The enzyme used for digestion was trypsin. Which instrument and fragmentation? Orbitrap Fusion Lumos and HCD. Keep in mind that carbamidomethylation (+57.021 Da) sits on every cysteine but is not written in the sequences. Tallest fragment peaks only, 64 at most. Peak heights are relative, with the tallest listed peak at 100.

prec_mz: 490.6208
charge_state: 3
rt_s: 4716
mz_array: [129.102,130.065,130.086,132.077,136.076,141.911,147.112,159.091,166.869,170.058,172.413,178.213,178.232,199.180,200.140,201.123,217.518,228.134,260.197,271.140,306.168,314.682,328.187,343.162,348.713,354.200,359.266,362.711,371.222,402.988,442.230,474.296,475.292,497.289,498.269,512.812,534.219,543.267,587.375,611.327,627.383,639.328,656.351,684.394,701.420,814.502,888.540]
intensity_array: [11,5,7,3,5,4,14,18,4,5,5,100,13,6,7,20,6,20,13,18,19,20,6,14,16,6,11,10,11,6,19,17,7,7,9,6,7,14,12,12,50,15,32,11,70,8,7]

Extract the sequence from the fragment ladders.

Neutral precursor mass: 1468.841 Da, from m/z 490.6208 at charge 3+.

y series from the C-terminal end, starting value H2O + H+ (19.018):
y1 147.112: +128.094 = K
y2 260.197: +113.085 = L/I
y3 359.266: +99.069 = V
y4 474.296: +115.030 = D
y5 587.375: +113.079 = L/I
y6 701.420: +114.045 = N
y7 814.502: +113.082 = L/I
MH+ - last y ion: 655.35 = a gap, left open

b fragments, read from the N-terminus, starting with one proton (1.007):
b 543.267: +542.260 = a gap, left open
b 656.351: +113.084 = L/I

Result: <gap 542.260>LLNLDVLK, incomplete where a mass is shown. Read L as L or I.

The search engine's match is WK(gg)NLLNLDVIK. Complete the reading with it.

542.260 = WK(gg)N (calculated 542.260)
Total: 1468.840 Da calculated, 1468.841 Da from the precursor.

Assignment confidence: high, 99%
Ion assignments: 147.112 = y1 | 260.197 = y2 | 359.266 = y3 | 474.296 = y4 | 587.375 = y5 | 701.420 = y6 | 814.502 = y7 | 543.267 = b3 | 656.351 = b4 | 129.102 = y1-H2O | 130.086 = y1-NH3 | 684.394 = y6-NH3 | 512.812 = y9-NH3++ | 639.328 = b4-NH3 | 328.187 = internal LDV | 343.162 = internal NLD | 442.230 = internal NLDV | 159.091 = W immonium